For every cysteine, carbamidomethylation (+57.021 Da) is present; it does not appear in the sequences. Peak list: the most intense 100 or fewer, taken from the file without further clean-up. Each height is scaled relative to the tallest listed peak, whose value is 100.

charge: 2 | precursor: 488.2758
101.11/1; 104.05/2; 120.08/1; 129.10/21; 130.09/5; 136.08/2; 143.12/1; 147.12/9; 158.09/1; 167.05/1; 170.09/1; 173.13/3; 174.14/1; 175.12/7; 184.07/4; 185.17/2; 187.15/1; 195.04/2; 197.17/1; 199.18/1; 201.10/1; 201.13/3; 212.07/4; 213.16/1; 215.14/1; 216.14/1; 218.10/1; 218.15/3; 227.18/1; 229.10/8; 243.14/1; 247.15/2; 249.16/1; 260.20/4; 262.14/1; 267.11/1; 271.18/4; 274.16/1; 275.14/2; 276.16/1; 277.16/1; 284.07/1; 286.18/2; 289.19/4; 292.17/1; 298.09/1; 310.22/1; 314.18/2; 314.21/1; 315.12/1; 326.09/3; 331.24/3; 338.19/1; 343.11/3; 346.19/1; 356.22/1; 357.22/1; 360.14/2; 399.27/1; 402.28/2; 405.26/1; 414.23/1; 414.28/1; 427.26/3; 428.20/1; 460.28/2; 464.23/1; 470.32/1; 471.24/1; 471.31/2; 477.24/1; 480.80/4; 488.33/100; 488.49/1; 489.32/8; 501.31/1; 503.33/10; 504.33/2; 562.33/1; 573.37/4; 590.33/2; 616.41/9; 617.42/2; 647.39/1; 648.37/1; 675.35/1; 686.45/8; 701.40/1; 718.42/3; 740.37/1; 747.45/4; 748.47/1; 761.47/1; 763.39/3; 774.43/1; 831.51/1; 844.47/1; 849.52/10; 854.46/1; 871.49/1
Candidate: NNMITLAAK, probability 0.99
Modified residues: none; Backbone bonds with an ion: 7 of 8; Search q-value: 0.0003; Observed mass: 974.537 Da
Matched peaks:
imm K 101.11
imm M 104.05
y1-H2O 129.10
y1-NH3 130.09
y1 147.12
a2 201.10
y2-NH3 201.13
b2-NH3 212.07
y2 218.15
b2 229.10
y3-H2O 271.18
int. TLA 286.18
y3 289.19
b3-NH3 343.11
int. MIT 346.19
int. TLAA 357.22
b3 360.14
int. ITLA 399.27
y4 402.28
y5 503.33
y5 iso1 504.33
y6 616.41
y6 iso1 617.42
y7 747.45
y8-NH3 844.47

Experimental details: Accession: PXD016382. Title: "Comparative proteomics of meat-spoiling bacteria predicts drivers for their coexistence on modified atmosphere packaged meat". Conditions of this sample: material: bacterial cells; medium: meat simulation medium; time: exponential growth phase. Digestion: trypsin. Spectra were recorded on Q Exactive HF-X using HCD fragmentation.